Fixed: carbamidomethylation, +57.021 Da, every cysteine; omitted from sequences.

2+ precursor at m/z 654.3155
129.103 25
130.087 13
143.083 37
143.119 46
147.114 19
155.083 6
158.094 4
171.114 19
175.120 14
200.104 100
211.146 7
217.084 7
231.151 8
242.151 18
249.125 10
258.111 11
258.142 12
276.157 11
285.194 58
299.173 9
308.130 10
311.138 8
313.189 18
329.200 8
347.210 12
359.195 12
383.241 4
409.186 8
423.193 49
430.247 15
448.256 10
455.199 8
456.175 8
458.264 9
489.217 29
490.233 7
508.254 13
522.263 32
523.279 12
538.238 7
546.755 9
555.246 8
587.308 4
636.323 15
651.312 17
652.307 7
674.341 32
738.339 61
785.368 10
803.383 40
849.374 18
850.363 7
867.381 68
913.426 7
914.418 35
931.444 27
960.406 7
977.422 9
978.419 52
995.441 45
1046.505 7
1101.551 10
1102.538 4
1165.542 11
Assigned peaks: y1 +K 147.11 | y2 +E 276.16 | y3 +M(+15.99) 423.19 | y4 +V 522.26 | y5 +E 651.31 | y6 +S 738.34 | y7 +E 867.38 | y8 +Q 995.44 | y10 +GL 1165.54 | b2 +AA 143.08 | b3 +G 200.10 | b4 +L 313.19 | y1-18 129.10 | y1-17 130.09 | y3-64 359.20 | y4-64 458.26 | y5-64 587.31 | y6-64 674.34 | y7-64 803.38 | y7-18 849.37 | y7-17 850.36 | y8-64 931.44 | y8-18 977.42 | y8-17 978.42 | y8-18^2+ 489.22 | y10-64 1101.55 | a4 285.19 | internal GL-28 143.12 | internal GL 171.11 | internal ES 217.08 | internal LQ 242.15 | internal QE 258.11 | internal GLQ 299.17
Assignment: AAGLQESEVM(+15.99)EK [almost certain, 99%]
PTMs: oxidation on M10
Molecular formula: C53H90N14O22S
Monoisotopic mass: 1306.6075 Da
Precursor mass error: +6.9 ppm
Intensity explained: 76%
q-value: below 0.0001
Observed mass: 1306.616 Da
Stretches of unproven order: none

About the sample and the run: The sample is from Arabidopsis thaliana. Sample details: strain: Col-0; genotype: wild type; material: seedlings (cotyledons); treatment: lincomycin; time: 6 days after sowing; extract: soluble protein fraction. The protease used was trypsin. The mass spectrometer used for acquisition was Q Exactive.